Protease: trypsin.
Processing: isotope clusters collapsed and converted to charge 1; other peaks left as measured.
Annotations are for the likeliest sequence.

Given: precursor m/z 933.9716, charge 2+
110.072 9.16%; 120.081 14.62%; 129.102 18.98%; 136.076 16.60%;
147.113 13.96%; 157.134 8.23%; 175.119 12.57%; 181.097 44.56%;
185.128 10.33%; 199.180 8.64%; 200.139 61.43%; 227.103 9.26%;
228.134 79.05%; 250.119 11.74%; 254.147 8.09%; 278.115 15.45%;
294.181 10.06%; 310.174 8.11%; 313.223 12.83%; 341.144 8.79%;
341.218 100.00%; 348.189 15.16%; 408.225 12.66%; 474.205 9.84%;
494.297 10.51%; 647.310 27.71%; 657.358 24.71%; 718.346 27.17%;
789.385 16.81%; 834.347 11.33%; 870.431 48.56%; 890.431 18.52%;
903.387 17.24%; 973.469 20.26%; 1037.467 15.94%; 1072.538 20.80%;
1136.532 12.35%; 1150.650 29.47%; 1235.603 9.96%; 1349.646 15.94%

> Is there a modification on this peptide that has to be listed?
Reportable modification: yes; oxidation on M8.

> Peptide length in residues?
Residues: 17.

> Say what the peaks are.
b3 = 341.22 | b2 = 228.13 | a2 = 200.14 | y6 = 647.31 | y7 = 718.35 | y11-64 = 1072.54 | y10-64 = 973.47 | y1-18 = 129.10 | y9 = 890.43 | y8 = 789.39 | Imm-Y = 136.08 | y10 = 1037.47 | y13-64 = 1349.65 | internal NY = 278.12 | y3 = 348.19 | y1 = 147.11 | a3 = 313.22 | y11 = 1136.53 | internal NY-28 = 250.12 | y12-64 = 1235.60

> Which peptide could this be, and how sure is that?
1. NLLINYVM[Oxidation]TAAGNQSNK, 99%